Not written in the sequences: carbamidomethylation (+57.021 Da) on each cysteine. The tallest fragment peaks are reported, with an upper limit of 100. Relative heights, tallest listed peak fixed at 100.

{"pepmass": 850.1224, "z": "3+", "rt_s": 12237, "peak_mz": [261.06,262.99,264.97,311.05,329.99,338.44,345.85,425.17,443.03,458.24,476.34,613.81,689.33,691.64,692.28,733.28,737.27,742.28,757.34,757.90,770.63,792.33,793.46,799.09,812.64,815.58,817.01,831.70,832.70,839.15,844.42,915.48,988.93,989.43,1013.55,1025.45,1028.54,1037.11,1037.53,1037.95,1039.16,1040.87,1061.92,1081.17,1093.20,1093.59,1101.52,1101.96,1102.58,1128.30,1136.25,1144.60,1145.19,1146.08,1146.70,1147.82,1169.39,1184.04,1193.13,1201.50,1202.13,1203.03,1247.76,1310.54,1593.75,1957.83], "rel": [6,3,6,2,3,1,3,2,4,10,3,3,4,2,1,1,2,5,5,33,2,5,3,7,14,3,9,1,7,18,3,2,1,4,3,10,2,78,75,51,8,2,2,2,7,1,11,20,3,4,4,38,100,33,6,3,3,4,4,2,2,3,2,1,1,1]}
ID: FLSQPFFVAEVFTGSPGKYVSLK, probability 99%
Modifications: none | Molecular formula: C124H182N26O32 | Theoretical neutral mass: 2547.3413 Da | Backbone bonds with an ion: 7 of 22 | Protein match: ATP synthase subunit beta (atpD, P0ABB6) | Organism: Escherichia coli | Precursor neutral mass: 2547.345 Da | Residues whose order the peaks leave open: F1-L2, S3-Q4, P5-A9, E10-T13, G14-G17, K18-V20, L22-K23
What each peak is: {"737.27": "y6", "1037.11": "y19(2+)", "1144.60": "y21(2+)", "261.06": "b2", "476.34": "b4", "1037.53": "b9", "757.34": "b13(2+)", "1101.96": "b20(2+)", "1145.19": "b21(2+)", "458.24": "b4-H2O", "844.42": "p-H2O(3+)"}

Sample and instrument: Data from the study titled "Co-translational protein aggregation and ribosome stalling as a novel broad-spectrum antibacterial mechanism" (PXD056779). The sample originates from Escherichia coli. The sample: material: cells. Digestion: trypsin. For these measurements the instrument was LTQ Orbitrap Elite. Expect fragment mass errors of up to 0.5 m/z.